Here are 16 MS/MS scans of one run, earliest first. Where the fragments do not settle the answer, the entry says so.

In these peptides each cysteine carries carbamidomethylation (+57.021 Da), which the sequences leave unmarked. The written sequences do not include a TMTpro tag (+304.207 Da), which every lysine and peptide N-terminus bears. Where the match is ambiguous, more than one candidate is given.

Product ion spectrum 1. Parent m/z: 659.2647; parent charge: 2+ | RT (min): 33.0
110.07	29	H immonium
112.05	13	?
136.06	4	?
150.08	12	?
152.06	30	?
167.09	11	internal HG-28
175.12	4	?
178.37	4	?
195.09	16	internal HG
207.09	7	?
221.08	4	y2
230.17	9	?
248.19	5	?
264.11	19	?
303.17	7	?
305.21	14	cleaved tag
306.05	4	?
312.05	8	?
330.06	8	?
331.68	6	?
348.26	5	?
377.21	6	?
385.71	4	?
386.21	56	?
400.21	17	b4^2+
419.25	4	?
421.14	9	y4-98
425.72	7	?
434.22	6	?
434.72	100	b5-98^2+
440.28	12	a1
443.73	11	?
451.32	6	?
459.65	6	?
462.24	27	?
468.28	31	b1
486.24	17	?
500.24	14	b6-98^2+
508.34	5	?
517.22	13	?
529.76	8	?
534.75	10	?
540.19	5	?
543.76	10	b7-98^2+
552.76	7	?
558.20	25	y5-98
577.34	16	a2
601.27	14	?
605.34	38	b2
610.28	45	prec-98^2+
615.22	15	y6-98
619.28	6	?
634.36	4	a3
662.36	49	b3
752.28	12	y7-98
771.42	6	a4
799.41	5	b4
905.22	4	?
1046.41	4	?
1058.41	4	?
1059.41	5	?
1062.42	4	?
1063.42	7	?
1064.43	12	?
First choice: YHGHS[Phospho]MSD
Confidence in the match: 0.98

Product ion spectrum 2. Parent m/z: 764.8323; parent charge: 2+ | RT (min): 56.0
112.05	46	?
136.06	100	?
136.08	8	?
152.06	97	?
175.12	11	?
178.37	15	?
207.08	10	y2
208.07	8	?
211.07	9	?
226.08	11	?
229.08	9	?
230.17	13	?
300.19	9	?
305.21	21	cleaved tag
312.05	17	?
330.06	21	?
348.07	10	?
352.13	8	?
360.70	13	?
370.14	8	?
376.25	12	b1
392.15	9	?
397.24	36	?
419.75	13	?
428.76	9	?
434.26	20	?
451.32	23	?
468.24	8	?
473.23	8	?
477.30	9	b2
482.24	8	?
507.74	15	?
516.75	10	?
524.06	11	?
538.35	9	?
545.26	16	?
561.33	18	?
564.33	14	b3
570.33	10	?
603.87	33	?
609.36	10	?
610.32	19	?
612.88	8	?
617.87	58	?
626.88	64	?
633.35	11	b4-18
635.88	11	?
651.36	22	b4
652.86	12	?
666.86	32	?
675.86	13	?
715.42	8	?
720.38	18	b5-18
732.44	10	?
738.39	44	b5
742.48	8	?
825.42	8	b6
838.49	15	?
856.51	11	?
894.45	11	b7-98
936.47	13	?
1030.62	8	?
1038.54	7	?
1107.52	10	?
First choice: ATSSSSS[Phospho]SSGVGM
Confidence in the match: 0.30
Lower-ranked matches: ATSSSSSS[Phospho]SGVGM (0.25); ATSSSSSSS[Phospho]GVGM (0.25)

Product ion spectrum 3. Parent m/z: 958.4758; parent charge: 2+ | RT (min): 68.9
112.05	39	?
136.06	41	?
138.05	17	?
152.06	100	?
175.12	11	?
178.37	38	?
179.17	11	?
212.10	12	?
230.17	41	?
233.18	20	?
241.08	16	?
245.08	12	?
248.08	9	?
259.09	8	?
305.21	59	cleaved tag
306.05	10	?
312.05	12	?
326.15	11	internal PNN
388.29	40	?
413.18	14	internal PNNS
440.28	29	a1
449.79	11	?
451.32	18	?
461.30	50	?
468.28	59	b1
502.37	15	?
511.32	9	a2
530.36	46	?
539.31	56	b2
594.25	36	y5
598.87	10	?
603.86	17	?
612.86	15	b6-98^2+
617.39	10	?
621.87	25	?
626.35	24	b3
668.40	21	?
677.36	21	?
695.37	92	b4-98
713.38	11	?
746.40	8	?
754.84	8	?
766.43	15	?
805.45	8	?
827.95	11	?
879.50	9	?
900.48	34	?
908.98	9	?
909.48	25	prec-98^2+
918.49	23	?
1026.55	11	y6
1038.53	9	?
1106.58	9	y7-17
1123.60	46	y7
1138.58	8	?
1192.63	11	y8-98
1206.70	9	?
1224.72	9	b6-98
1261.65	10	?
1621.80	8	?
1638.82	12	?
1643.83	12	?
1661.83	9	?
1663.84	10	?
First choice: YASS[Phospho]PKPNNSY
Confidence in the match: 0.99

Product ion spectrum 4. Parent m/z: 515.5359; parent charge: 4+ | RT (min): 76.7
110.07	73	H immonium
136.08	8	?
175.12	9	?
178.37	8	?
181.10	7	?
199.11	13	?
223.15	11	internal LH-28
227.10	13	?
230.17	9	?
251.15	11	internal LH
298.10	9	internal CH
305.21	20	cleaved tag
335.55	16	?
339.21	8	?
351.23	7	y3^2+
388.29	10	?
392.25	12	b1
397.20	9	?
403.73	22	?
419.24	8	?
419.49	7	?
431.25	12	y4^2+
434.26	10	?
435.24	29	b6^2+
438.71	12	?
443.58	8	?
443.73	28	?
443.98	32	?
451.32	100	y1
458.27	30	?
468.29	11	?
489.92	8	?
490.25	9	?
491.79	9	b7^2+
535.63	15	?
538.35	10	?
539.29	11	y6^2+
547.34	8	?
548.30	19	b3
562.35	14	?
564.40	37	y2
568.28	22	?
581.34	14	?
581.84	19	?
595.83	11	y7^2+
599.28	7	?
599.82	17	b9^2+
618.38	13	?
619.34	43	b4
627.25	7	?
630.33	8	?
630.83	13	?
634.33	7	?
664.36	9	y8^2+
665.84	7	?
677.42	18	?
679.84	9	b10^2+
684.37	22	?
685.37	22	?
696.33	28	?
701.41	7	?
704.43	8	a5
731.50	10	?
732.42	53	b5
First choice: SSS[Dehydrated]ALHITDCHLK
Confidence in the match: 0.45
Lower-ranked matches: SS[Dehydrated]SALHITDCHLK (0.45)

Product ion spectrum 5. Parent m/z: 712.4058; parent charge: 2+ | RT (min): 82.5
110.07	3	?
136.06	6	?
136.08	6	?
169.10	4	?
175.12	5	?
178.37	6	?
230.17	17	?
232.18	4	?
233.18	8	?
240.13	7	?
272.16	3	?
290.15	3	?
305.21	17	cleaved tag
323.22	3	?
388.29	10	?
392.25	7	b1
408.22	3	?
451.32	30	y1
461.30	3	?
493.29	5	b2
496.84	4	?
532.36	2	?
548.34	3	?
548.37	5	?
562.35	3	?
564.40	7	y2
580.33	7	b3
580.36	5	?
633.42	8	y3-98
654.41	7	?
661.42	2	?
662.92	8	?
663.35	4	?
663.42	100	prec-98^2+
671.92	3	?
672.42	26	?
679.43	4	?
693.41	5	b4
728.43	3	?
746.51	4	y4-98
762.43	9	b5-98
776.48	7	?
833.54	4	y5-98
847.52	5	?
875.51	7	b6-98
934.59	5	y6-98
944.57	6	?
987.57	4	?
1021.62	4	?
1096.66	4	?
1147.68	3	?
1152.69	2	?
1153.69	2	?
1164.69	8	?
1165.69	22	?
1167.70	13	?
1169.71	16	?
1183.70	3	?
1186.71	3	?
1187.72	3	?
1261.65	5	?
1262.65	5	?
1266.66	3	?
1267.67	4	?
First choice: STSLS[Phospho]LK
Confidence in the match: 0.99

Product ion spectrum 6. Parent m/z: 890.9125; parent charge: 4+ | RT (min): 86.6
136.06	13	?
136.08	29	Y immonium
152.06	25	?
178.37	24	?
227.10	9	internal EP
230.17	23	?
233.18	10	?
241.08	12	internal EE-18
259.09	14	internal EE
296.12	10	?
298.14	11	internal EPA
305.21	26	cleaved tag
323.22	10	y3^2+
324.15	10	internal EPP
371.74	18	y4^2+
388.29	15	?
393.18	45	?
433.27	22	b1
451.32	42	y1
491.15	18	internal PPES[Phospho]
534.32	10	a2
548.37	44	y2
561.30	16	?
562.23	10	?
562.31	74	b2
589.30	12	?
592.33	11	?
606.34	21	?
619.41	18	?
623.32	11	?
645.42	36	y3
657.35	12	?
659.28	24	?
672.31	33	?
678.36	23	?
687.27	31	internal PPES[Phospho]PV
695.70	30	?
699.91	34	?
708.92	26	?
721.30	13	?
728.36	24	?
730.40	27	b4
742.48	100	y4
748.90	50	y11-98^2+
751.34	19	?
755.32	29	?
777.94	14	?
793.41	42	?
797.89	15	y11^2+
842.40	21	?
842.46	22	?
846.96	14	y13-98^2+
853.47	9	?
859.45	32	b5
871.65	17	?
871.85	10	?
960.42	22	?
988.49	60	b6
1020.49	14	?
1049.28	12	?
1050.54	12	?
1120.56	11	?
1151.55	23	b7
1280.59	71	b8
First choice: QEPAEEYEPPES[Phospho]PVPPARS[Phospho]PS[Phospho]PPPK
Confidence in the match: 0.95

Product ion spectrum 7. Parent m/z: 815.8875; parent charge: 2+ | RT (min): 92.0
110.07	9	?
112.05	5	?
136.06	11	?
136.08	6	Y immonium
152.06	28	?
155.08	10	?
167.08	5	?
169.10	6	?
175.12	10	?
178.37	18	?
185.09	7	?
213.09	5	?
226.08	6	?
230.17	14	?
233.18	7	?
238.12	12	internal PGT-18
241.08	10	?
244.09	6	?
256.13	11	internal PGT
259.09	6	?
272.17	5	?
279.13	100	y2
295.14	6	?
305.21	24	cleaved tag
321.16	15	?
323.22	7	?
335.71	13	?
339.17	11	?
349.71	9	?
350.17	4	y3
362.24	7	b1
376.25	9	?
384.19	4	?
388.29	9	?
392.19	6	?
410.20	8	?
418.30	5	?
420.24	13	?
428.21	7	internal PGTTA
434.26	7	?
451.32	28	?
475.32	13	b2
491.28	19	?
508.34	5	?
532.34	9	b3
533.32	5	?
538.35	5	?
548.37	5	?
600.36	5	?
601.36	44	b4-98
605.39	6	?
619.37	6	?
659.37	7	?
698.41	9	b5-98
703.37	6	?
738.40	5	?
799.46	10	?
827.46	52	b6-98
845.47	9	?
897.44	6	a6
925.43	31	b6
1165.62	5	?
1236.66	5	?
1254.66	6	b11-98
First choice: GLGS[Phospho]PEPGTTAPY
Confidence in the match: 0.99

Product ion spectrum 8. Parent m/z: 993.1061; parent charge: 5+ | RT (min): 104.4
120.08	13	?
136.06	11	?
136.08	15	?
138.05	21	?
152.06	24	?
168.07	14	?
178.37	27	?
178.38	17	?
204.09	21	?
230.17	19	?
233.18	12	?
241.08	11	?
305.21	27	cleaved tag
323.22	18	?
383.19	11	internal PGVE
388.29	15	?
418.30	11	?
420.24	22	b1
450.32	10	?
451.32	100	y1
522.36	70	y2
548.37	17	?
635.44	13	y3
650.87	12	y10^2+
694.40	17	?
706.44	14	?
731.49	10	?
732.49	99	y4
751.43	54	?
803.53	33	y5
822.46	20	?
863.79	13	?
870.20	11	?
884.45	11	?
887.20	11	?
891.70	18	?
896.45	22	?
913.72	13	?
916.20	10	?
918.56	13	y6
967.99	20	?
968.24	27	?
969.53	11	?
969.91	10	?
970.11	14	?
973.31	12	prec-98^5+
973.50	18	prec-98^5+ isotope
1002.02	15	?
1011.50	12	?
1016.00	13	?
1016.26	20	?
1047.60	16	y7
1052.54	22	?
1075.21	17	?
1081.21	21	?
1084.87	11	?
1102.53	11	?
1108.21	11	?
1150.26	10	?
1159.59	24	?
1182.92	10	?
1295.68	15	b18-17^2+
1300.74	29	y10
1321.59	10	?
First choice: DLWASKSDNEETLGRPAQPPNAGES[Phospho]PHSPGVEDAPIAK as its M+1 isotope
Confidence in the match: 0.35
Lower-ranked matches: DLWASKSDNEETLGRPAQPPNAGESPHS[Phospho]PGVEDAPIAK as its M+1 isotope (0.25); DLWAS[Phospho]KSDNEETLGRPAQPPNAGESPHSPGVEDAPIAK as its M+1 isotope (0.15); DLWASKS[Phospho]DNEETLGRPAQPPNAGESPHSPGVEDAPIAK as its M+1 isotope (0.10)

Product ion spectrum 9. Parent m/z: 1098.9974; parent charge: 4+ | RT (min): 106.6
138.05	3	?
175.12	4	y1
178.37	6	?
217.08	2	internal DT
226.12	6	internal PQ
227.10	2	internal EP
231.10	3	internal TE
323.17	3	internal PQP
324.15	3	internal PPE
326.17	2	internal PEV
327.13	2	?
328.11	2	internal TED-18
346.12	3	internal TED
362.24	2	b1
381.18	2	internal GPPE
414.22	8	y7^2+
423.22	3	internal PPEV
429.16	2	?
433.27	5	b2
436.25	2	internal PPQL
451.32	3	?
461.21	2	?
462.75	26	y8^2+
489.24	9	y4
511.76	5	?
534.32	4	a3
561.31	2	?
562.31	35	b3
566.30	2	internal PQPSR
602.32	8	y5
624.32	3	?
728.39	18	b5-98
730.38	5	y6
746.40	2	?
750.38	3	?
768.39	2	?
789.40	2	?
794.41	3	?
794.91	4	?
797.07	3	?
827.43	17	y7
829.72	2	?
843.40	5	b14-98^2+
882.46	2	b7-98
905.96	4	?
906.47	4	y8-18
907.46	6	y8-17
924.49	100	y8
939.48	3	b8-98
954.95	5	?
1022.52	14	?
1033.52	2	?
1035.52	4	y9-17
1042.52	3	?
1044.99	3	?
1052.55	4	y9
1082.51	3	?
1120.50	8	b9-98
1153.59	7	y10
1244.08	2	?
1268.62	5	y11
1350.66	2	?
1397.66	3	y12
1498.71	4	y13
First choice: GAEPS[Phospho]PGGT[Phospho]PQPSRPGS[Phospho]PTGPPEVITEDTQPPQLGQER
Confidence in the match: 0.80
Lower-ranked matches: GAEPS[Phospho]PGGT[Phospho]PQPSRPGSPT[Phospho]GPPEVITEDTQPPQLGQER (0.10); GAEPS[Phospho]PGGTPQPS[Phospho]RPGS[Phospho]PTGPPEVITEDTQPPQLGQER (0.05)

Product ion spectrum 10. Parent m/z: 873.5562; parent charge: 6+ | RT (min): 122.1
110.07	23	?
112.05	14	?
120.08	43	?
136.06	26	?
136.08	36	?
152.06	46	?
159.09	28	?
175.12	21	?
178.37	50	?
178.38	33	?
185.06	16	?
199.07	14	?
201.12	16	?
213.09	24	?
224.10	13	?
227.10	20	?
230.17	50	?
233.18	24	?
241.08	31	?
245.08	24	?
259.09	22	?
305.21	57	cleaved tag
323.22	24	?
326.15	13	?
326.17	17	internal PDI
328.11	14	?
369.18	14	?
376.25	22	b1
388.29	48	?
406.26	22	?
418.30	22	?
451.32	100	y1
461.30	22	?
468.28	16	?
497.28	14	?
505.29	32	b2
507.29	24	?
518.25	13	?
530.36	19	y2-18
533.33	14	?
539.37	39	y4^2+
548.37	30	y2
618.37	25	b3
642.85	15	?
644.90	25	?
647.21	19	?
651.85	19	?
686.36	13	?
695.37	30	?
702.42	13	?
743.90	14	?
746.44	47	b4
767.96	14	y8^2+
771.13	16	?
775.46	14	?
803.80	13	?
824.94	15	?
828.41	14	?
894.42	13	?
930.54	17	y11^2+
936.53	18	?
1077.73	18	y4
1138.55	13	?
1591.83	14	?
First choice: AELQPGGPS[Phospho]EDECSDAS[Phospho]VEAAEDCVQT[Phospho]PDIQDDVPKPK
Confidence in the match: 0.15
Lower-ranked matches: AELQPGGPS[Phospho]EDECS[Phospho]DASVEAAEDCVQT[Phospho]PDIQDDVPKPK (0.15); AELQPGGPSEDECS[Phospho]DAS[Phospho]VEAAEDCVQT[Phospho]PDIQDDVPKPK (0.15); AELQPGGPS[Phospho]EDECS[Phospho]DAS[Phospho]VEAAEDCVQTPDIQDDVPKPK (0.05)

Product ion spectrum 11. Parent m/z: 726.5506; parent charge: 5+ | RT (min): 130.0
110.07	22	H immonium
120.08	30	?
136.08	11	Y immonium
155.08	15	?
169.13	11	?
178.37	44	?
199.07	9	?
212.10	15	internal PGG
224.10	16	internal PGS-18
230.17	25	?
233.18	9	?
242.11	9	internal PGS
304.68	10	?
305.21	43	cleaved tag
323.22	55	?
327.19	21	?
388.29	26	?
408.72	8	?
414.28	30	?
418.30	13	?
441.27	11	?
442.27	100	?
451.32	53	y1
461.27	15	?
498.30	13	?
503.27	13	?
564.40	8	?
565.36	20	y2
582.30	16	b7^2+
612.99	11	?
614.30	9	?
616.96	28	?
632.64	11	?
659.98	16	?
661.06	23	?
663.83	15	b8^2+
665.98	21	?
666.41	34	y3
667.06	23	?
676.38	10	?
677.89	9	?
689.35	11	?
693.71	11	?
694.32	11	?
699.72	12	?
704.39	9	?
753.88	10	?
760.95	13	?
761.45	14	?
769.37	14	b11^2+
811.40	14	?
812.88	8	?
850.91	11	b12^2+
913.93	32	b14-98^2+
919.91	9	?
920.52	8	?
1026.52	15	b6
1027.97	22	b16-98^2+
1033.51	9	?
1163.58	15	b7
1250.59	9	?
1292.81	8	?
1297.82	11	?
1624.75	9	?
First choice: AYEQVMHYPGGYGS[Phospho]PMPGSLAMGPVTNK as its M+1 isotope
Confidence in the match: 0.90

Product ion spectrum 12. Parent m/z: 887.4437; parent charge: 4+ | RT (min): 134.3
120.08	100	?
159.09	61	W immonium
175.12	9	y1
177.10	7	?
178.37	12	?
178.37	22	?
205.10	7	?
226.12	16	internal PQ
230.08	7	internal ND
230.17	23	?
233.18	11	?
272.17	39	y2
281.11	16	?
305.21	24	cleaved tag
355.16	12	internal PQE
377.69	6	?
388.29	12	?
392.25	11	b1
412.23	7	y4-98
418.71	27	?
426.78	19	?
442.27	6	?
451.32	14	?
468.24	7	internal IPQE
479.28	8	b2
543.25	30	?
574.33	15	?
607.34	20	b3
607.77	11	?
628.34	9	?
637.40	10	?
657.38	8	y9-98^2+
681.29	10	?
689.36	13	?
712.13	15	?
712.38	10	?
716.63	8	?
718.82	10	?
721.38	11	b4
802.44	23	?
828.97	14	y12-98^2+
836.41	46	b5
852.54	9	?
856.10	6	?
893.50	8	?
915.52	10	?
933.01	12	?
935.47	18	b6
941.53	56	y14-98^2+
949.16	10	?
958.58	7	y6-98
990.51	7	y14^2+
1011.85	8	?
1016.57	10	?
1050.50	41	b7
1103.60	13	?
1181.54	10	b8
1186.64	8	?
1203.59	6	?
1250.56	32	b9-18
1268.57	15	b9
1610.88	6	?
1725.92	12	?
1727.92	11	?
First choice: SSQNDVDMSWIPQETLNQINKAS[Phospho]PR
Confidence in the match: 0.99

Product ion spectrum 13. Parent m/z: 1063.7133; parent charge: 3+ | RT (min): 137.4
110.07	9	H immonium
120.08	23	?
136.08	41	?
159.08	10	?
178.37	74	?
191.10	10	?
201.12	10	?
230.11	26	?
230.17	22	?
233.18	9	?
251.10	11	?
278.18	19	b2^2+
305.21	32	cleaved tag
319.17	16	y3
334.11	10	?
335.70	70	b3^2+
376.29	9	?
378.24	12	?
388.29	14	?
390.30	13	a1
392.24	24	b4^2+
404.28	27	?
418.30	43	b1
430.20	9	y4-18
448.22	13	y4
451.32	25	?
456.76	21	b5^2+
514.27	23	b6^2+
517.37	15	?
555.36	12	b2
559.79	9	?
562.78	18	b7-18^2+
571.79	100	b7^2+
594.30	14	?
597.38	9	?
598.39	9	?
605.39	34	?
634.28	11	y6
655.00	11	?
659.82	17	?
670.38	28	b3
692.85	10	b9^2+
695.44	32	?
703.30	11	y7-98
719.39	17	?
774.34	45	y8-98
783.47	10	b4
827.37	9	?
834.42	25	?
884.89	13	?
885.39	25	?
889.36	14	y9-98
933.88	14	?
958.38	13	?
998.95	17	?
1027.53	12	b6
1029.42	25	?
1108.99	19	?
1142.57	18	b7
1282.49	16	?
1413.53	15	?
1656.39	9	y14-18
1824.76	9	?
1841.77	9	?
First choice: IHDLEDDLEMS[Phospho]S[Phospho]DAS[Phospho]DAS[Phospho]GEEGSR
Confidence in the match: 0.90

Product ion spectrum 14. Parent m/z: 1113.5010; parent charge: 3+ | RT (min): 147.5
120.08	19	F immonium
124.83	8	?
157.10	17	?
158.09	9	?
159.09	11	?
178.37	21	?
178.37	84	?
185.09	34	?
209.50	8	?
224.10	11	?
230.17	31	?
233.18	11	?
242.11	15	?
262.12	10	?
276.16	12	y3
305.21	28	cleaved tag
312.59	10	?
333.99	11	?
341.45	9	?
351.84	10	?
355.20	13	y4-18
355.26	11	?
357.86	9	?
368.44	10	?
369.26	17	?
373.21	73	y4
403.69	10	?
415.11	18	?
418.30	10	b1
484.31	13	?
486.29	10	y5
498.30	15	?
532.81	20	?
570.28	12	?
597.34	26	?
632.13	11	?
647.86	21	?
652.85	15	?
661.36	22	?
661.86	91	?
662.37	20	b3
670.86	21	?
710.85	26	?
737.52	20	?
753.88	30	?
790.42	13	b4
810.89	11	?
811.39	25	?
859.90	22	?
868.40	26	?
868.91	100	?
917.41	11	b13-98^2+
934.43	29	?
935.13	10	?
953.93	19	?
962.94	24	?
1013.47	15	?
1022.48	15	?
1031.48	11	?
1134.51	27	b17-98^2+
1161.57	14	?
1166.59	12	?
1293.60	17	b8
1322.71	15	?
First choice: LEDQMQEDREEGS[Phospho]FTEGLSEASLPSGL
Confidence in the match: 0.75
Lower-ranked matches: LEDQMQEDREEGSFT[Phospho]EGLSEASLPSGL (0.05)

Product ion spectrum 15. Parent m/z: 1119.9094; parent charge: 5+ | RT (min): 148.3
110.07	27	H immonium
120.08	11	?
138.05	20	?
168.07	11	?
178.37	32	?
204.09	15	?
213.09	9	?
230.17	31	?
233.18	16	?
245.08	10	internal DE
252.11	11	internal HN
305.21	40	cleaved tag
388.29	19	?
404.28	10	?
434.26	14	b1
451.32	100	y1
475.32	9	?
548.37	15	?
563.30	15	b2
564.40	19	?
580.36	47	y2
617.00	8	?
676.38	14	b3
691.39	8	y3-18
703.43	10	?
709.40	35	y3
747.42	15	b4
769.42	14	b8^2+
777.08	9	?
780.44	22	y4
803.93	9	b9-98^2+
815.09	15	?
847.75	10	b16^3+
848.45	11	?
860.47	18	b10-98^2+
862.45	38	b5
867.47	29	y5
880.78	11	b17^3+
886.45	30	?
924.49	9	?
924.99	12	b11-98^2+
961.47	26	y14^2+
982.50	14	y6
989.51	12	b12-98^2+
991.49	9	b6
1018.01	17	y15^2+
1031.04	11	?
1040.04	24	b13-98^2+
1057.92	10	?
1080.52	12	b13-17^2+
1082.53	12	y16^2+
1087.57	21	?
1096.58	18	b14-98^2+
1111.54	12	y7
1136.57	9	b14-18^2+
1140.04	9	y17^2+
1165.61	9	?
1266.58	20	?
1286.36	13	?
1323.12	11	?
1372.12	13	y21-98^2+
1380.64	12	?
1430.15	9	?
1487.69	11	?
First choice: EELADENKS[Phospho]LEETLHNVDLS[Phospho]S[Phospho]DDELPRDEEALEDSAEEK
Confidence in the match: 0.80
Lower-ranked matches: EELADENKS[Phospho]LEET[Phospho]LHNVDLS[Phospho]SDDELPRDEEALEDSAEEK (0.10); EELADENKS[Phospho]LEET[Phospho]LHNVDLSS[Phospho]DDELPRDEEALEDSAEEK (0.10)

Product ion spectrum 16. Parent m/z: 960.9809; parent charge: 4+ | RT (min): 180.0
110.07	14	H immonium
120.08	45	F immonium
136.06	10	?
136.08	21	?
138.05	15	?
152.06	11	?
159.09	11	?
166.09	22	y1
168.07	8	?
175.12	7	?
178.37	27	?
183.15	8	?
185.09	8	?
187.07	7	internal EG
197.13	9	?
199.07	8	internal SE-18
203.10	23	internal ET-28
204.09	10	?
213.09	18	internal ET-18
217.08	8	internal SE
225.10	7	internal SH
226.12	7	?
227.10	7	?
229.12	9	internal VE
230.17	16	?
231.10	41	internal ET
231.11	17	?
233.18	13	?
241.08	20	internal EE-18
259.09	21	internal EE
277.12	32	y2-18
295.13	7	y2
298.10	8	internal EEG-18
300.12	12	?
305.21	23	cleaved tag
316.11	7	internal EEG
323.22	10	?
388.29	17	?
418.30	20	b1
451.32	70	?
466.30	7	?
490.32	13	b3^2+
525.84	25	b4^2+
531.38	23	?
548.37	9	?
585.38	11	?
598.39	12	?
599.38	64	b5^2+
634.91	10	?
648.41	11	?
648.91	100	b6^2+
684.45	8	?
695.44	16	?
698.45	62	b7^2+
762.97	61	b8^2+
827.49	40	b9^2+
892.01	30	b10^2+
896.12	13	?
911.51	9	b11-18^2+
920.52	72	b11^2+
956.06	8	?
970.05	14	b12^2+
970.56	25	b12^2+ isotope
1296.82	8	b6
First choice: LKEAFVVEEEGVSETMTEEQSHSFLTEF
Confidence in the match: 0.90

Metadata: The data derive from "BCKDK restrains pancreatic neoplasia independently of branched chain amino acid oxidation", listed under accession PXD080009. The sample under study is from Mus musculus. Pancreas ground under liquid nitrogen, lysed with SDC, S-trap tryptic digestion, TMTpro 16-plex labelling, Fe-NTA phosphopeptide enrichment, nanoLC Orbitrap Fusion Lumos with FAIMS, DDA hrMS2. Sample conditions: material: pancreas tissue; extract: phosphopeptide enrichment (Fe-NTA). Protein cleavage by trypsin. Mass spectrometer: Orbitrap Fusion Lumos. Fragmentation method: HCD.